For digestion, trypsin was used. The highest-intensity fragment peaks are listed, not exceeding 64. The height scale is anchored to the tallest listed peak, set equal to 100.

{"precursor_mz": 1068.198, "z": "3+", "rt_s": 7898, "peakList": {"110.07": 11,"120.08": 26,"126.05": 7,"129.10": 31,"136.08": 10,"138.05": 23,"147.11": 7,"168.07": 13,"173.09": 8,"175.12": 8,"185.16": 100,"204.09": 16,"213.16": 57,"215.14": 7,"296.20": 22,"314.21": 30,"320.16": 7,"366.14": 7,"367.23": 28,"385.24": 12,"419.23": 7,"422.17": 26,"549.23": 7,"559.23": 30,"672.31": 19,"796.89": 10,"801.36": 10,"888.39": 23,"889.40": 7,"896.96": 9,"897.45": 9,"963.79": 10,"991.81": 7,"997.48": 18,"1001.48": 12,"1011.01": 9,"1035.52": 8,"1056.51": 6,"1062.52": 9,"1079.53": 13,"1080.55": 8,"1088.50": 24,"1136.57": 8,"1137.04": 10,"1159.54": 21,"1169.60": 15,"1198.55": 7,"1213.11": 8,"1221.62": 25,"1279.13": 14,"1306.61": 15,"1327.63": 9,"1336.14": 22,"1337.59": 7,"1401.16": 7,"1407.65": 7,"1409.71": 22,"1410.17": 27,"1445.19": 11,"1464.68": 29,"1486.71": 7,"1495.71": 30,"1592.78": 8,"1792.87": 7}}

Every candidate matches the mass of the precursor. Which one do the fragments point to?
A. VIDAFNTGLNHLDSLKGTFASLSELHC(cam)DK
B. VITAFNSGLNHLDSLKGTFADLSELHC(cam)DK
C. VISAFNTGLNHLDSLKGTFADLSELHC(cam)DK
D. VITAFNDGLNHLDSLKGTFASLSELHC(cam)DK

Answer: D
b and y ions matched: 22 for A, 14 for B, 9 for C and 27 for D.

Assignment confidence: 99%
Marked peaks: 147.11 = y(1), 422.17 = y(3), 559.23 = y(4), 672.31 = y(5), 801.36 = y(6), 888.39 = y(7), 1001.48 = y(8), 1088.50 = y(9), 1159.54 = y(10), 1306.61 = y(11), 1407.65 = y(12), 1464.68 = y(13), 1592.78 = y(14), 796.89 = y(14)++, 1792.87 = y(16), 896.96 = y(16)++, 1011.01 = y(18)++, 1079.53 = y(19)++, 1136.57 = y(20)++, 1221.62 = y(22)++, 1279.13 = y(23)++, 1336.14 = y(24)++, 1445.19 = y(26)++, 963.79 = y(26)+++, 1495.71 = y(27)++, 997.48 = y(27)+++, 213.16 = b(2), 314.21 = b(3), 385.24 = b(4), 129.10 = y(1)-H2O, 1213.11 = y(22)-NH3++, 1327.63 = y(24)-NH3++, 1401.16 = y(25)-NH3++, 1486.71 = y(27)-H2O++, 296.20 = b(3)-H2O, 367.23 = b(4)-H2O, 185.16 = a(2), 1062.52 = p-NH3+++, 173.09 = int(TA), 215.14 = int(IT), 320.16 = int(TAF), 419.23 = int(FASL), 110.07 = imm(H), 120.08 = imm(F)